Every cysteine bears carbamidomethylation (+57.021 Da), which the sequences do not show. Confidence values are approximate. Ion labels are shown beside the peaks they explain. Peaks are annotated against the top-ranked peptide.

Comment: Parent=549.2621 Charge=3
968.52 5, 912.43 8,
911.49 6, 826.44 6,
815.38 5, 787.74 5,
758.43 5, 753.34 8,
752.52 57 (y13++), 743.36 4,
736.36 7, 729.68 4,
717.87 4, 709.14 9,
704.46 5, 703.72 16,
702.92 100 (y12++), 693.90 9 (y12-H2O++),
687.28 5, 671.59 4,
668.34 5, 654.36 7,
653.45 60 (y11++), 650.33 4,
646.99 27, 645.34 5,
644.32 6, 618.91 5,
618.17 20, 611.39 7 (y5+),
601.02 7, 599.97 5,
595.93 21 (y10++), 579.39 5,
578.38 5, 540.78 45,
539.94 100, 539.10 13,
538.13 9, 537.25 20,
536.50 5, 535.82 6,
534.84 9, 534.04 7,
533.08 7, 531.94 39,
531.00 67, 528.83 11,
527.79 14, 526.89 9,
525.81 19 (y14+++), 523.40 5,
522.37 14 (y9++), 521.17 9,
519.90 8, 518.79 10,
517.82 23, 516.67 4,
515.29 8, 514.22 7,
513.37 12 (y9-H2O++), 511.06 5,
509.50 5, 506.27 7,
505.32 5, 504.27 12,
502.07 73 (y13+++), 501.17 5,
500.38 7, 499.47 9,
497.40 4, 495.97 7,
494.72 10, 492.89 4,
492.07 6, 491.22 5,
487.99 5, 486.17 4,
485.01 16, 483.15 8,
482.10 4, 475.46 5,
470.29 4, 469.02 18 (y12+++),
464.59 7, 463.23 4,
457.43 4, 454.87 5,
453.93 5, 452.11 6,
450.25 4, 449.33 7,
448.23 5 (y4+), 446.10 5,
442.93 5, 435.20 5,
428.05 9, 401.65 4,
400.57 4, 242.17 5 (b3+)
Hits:
1) AAVVDFHSAHYSADR, probability 0.99
Formula: C72H104N22O23
Calculated mass: 1644.7645 Da
Intensity explained: 32%
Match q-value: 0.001
From protein: Insulin-degrading enzyme (CHLRE_09g386113v5, A0A2K3DCD4)
Observed mass: 1644.764 Da
Residues whose order the peaks leave open: H7-H10, S12-R15

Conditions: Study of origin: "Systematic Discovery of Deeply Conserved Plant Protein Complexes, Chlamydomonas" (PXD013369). Sample: Chlamydomonas reinhardtii. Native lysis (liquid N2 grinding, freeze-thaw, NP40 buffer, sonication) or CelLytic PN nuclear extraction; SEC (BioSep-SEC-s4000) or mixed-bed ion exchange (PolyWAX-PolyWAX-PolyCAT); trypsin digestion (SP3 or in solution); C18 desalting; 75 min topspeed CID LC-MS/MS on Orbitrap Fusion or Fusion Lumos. Recorded for this sample: run type: fraction series; material: whole cells; fraction: 50. The proteins had been digested by trypsin. The fragments were produced by CID. The fragment scans are low resolution (about ±0.5 m/z).